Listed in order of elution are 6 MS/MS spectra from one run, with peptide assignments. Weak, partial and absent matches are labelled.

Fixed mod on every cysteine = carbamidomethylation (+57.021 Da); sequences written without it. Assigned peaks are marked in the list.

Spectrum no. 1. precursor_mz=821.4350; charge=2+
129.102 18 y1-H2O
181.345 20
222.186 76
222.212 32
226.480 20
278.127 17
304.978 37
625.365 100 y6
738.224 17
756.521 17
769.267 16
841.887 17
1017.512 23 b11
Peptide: TSHGPQAAAPVPGPQVK - 60% / something unlisted - 40%

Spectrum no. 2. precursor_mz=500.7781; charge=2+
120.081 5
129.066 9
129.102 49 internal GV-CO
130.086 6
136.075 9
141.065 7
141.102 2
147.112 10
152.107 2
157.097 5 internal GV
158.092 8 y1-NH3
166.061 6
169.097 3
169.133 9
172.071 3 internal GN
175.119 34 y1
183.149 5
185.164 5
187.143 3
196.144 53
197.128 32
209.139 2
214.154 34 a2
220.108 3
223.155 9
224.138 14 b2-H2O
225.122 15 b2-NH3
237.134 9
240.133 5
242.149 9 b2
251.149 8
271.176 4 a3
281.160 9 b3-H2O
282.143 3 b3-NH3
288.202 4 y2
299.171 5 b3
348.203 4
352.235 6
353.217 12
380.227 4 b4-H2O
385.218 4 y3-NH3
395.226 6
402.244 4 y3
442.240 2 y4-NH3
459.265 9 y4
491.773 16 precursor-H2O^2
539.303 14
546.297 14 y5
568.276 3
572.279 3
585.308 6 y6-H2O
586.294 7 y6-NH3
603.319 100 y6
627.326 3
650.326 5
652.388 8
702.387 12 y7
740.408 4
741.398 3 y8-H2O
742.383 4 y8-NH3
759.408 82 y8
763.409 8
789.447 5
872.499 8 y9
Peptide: QLGVGSGNLR - 99%
Calculated mass: 999.5461 Da; Mass error: -4.5 ppm; Explained intensity: 63%; Bonds covered: 9 of 9; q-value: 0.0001

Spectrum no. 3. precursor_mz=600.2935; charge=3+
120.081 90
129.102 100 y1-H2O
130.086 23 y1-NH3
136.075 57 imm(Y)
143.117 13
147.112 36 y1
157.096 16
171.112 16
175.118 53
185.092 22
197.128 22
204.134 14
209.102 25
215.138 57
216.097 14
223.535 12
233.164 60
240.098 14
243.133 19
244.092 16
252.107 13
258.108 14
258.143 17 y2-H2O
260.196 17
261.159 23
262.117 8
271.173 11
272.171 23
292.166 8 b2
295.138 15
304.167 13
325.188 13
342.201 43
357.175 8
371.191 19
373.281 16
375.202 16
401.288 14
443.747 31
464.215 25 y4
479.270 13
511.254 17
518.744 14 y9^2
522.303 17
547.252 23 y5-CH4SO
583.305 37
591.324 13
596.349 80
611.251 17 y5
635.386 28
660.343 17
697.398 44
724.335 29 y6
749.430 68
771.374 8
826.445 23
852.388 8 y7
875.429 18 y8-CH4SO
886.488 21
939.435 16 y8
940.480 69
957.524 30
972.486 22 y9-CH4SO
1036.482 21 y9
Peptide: YKEQLTPSQLM[Oxidation]GMEK - 95%
Calculated mass: 1797.8641 Da; Mass error: -3.0 ppm; Explained intensity: 26%; Bonds covered: 8 of 14; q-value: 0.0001
Apparently also in the isolation window: IFNETPINPR (2+), giving y1 175.118, b2 261.159, y2 272.171, b3 375.202, y5 596.349, y6 697.398, y7 826.445, y8 940.480

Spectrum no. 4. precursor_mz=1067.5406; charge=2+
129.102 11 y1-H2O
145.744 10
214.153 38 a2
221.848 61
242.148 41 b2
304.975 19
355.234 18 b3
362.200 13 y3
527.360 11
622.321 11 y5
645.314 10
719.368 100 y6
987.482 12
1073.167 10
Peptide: QLIVGVNKMDSTEPPYSQK - 90%
Calculated mass: 2133.0776 Da; Mass error: -5.1 ppm; Explained intensity: 64%; Bonds covered: 5 of 18; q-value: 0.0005

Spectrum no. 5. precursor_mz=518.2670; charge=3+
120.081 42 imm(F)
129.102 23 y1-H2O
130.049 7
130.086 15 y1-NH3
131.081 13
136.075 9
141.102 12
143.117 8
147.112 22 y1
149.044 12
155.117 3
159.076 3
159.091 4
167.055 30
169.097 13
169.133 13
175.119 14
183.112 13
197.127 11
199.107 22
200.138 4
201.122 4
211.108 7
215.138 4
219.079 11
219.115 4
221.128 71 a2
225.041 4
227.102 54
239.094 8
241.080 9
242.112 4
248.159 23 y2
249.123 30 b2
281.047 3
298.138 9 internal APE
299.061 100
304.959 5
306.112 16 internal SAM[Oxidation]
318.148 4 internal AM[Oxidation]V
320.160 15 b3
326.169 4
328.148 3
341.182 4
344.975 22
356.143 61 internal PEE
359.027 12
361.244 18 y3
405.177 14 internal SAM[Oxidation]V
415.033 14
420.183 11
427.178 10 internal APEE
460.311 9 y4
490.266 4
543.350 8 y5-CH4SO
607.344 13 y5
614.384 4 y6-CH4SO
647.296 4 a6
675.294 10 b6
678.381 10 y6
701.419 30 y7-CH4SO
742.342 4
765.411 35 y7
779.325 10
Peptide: TFAPEEISAM[Oxidation]VLTK - 99%
Calculated mass: 1551.7854 Da; Mass error: -4.0 ppm; Explained intensity: 50%; Bonds covered: 10 of 13; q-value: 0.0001

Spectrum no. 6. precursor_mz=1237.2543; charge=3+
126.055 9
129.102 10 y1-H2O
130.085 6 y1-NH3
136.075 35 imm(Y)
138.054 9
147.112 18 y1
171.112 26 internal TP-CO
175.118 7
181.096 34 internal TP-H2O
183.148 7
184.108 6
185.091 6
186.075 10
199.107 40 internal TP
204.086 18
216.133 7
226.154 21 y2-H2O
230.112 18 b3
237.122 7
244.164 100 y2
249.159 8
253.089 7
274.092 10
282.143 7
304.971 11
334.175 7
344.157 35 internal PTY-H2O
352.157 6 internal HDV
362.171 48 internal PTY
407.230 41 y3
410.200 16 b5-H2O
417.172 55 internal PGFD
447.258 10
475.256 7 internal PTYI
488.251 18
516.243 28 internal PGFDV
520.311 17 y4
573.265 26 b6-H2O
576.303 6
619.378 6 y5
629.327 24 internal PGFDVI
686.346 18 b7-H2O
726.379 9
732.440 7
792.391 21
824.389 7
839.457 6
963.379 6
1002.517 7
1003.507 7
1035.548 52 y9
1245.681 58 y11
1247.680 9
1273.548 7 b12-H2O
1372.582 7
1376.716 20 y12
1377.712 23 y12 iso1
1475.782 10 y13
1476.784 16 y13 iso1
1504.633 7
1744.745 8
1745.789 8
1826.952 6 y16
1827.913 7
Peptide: GATPTYIEEDDVDNYSIHDVVMPLPGFDVIYPK - 90%
Calculated mass: 3708.7545 Da; Mass error: -3.6 ppm; Explained intensity: 75%; Bonds covered: 11 of 32; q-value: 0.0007

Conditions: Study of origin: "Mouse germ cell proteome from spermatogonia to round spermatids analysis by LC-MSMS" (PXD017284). Derived from Mus musculus. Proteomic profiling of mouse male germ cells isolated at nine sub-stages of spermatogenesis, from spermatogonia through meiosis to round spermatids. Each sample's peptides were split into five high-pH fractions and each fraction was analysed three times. The sample: material: male germ cells; fraction: fraction 3. Digest: trypsin. Note that the data were acquired on Q Exactive HF with HCD fragmentation.